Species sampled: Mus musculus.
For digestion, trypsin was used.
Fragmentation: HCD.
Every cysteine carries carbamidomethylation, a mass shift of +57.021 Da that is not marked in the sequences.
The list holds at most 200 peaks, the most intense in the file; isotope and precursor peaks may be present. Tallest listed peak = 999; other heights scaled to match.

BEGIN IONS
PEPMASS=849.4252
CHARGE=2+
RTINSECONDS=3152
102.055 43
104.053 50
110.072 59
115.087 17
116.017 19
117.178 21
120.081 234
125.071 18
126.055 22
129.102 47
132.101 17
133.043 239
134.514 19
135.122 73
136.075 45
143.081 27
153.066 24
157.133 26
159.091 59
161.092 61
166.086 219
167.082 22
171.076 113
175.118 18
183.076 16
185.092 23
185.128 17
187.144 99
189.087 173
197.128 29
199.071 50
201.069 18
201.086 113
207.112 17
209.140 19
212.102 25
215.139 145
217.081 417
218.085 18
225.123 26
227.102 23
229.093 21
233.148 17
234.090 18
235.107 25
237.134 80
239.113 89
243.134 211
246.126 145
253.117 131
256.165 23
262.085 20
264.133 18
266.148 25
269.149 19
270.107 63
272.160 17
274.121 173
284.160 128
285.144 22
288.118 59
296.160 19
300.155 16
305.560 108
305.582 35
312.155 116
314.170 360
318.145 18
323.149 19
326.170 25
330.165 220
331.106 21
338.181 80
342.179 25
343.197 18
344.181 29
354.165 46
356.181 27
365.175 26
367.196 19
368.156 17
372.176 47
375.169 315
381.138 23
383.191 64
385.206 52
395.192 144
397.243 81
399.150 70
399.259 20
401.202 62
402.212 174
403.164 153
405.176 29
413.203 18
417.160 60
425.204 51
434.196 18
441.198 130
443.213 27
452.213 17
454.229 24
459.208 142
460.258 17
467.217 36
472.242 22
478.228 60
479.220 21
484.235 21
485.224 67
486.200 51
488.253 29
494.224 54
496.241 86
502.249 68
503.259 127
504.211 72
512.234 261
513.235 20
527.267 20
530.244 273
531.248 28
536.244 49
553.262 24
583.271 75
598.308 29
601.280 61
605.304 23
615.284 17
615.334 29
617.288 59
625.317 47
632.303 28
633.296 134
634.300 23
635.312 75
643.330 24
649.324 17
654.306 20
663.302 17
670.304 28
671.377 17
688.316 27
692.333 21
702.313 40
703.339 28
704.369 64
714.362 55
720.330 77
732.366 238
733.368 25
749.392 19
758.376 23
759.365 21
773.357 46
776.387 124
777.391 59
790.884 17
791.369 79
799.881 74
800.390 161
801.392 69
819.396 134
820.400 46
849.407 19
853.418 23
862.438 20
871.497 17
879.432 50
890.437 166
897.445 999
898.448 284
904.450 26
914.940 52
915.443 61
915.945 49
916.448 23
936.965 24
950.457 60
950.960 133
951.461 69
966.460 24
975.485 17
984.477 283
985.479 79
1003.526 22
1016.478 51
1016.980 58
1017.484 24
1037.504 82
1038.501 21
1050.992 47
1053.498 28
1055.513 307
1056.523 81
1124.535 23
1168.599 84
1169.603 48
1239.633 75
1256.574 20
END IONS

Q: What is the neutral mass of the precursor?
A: 1696.836 Da = 2 × (m/z − 1.00728).

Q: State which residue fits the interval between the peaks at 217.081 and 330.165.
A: The gap comes to 113.084. The residue that fits is leucine or isoleucine (L/I), residue mass 113.084.

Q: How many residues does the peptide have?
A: 16 residues long.

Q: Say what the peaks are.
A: 166.086 y1, 402.212 y3, 503.259 y4, 632.303 y5, 703.339 y6, 800.390 y7, 897.445 y8, 984.477 y9, 1055.513 y10, 1168.599 y11, 1239.633 y12, 217.081 b2, 330.165 b3, 459.208 b4, 530.244 b5, 643.330 b6, 714.362 b7, 879.432 y8-H2O, 966.460 y9-H2O, 1037.504 y10-H2O, 199.071 b2-H2O, 312.155 b3-H2O, 441.198 b4-H2O, 512.234 b5-H2O, 625.317 b6-H2O, 189.087 a2, 502.249 a5, 615.334 a6, 157.133 internal AI-CO, 167.082 internal SP-H2O, 183.076 internal EA-H2O, 185.092 internal SP, 185.128 internal AI, 201.086 internal EA, 209.140 internal HV-CO, 215.139 internal EL-CO, 225.123 internal EL-H2O, 237.134 internal HV, 239.113 internal TH, 243.134 internal EL, 256.165 internal AIA, 266.148 internal PPA, 272.160 internal IAS, 296.160 internal LEA-H2O, 314.170 internal LEA, 338.181 internal THV, 343.197 internal AIAS, 354.165 internal ELE-H2O, 368.156 internal ETH, 372.176 internal ELE, 385.206 internal EAIA, 395.192 internal PPAE, 443.213 internal ELEA, 496.241 internal PPAET, 536.244 internal PAETH, 633.296 internal PPAETH, 635.312 internal PAETHV, 102.055 immonium E, 110.072 immonium H, 120.081 immonium F, 218.085 b2 isotope, 513.235 b5-H2O isotope, 531.248 b5 isotope, 634.300 internal PPAETH isotope, 801.392 y7 isotope, 898.448 y8 isotope, 985.479 y9 isotope, 1038.501 y10-H2O isotope, 1056.523 y10 isotope, 1169.603 y11 isotope

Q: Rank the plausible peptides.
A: SELEAIASPPAETHVF (prob. 99%)

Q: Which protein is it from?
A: Collagen alpha-1(XII) chain (Col12a1, Q60847), residues 582 to 597.

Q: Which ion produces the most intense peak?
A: The signal at m/z 897.445 corresponds to y8, namely the last 8 residues (PPAETHVF), charge 1+.

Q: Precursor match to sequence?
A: A theoretical m/z of 849.4227 puts the error at +3.0 ppm.